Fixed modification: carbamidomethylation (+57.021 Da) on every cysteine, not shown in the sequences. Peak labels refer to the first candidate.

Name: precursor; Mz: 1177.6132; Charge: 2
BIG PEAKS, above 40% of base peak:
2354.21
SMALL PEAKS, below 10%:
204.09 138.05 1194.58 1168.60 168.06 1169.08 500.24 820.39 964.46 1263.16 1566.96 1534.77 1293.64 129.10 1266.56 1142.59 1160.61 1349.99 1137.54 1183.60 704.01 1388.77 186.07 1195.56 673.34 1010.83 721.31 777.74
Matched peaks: 500.24 -> y4 | 1137.54 -> y10 | 1194.58 -> y11 +G | 1293.64 -> y12 +V | 721.31 -> b6 | 820.39 -> b7 +V | 1160.61 -> b10 +IKV | 1168.60 -> parent-H2O++ | 1169.08 -> parent-NH3++ | 2354.21 -> parent
First choice: EEFLAMVIKVGVASHKDSHKE
Confidence: 0.90
Other possibilities: n/a
Mods: none
Elemental formula: C104H168N28O32S
Calculated monoisotopic mass: 2353.2100 Da
Precursor mass error: +0.8 ppm
Protein: Protein S100-A8 (S100a8, P27005)
Protein positions: 69-89
Precursor neutral mass: 2353.212 Da
Order not fixed by the main ion series: E1-M6, I8-K9, V12-D17, S18-E21

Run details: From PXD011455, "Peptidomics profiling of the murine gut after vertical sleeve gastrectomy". Species: Mus musculus. Sample details: extract: 80% acetonitrile supernatant, HLB solid phase extraction, reduced and alkylated peptides. Enzyme field: none; sample not digested. Measurements were performed with Q Exactive as the instrument.